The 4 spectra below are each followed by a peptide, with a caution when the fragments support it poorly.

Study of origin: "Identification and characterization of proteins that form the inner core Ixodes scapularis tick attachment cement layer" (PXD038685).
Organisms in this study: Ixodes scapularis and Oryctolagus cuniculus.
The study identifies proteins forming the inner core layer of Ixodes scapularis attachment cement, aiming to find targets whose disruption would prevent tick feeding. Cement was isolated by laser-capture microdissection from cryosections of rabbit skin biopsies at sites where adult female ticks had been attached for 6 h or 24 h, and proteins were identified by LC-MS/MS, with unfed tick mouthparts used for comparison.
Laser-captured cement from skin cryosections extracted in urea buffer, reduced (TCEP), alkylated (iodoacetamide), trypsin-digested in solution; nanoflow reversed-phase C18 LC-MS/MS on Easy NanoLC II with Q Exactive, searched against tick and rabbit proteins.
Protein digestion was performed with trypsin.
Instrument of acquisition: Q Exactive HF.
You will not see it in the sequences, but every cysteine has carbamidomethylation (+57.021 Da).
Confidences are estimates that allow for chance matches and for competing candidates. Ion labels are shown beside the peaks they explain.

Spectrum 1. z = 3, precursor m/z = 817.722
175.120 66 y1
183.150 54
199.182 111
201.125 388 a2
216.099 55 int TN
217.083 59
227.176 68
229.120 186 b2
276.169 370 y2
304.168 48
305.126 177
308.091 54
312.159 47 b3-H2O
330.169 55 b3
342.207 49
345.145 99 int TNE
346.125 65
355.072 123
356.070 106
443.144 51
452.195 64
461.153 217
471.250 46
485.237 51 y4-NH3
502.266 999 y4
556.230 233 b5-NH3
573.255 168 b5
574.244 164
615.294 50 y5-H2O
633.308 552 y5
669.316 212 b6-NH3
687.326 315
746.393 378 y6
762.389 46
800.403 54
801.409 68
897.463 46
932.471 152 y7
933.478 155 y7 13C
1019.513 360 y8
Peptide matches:
1) DITNEIELNM(ox)GWSWLMPETR [98%]
Source protein: Putative vitellogenin-1 (A0A4D5RFE2)

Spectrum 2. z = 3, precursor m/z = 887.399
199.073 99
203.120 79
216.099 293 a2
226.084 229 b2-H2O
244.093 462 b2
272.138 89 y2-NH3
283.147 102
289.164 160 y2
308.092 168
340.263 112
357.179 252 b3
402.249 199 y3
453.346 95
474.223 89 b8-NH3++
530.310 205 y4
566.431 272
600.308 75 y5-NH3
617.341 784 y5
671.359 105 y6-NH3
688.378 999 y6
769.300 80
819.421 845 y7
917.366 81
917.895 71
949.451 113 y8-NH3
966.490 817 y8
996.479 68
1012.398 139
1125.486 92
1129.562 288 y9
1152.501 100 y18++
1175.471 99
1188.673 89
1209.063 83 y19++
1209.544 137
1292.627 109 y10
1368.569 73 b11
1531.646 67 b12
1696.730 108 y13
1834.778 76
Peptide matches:
1) NEIGWNIHCDEYYFMASQLNR [99%]
Source protein: Putative vitellogenin-1 (A0A4D5RFE2)

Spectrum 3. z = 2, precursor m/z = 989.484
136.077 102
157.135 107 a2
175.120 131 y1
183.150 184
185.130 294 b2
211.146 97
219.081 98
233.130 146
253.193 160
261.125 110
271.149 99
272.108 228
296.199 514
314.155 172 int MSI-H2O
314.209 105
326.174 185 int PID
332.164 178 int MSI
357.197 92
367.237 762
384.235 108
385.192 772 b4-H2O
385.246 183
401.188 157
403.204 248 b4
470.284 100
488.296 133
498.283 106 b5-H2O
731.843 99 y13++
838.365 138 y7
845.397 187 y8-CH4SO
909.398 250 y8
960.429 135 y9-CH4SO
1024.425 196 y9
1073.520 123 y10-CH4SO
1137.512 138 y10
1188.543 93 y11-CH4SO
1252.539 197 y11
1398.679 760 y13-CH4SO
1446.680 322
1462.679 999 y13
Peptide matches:
1) IAMSIPIDIDAGMNM(ox)VDR [50%]
2) IAMSIPIDIDAGM(ox)NMVDR [45%]
The doubt is over which residue is modified.
Source protein: Putative vitellogenin-1 (A0A4D5RFE2)

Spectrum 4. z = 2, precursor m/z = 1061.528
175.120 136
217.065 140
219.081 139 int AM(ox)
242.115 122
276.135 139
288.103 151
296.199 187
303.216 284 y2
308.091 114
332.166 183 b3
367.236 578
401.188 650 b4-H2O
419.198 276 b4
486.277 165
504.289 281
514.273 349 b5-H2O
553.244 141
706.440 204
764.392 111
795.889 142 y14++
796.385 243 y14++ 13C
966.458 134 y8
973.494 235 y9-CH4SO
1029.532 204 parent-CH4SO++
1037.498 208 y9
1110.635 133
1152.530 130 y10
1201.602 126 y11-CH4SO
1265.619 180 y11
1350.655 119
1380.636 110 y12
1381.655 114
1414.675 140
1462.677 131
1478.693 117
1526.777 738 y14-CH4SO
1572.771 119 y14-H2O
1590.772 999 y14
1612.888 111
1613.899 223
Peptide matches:
1) IAM(ox)SIPIDIDAGMNM(ox)VDRK [55%]
2) IAM(ox)SIPIDIDAGM(ox)NMVDRK [40%]
The doubt is over which residue is modified.
Source protein: Putative vitellogenin-1 (A0A4D5RFE2)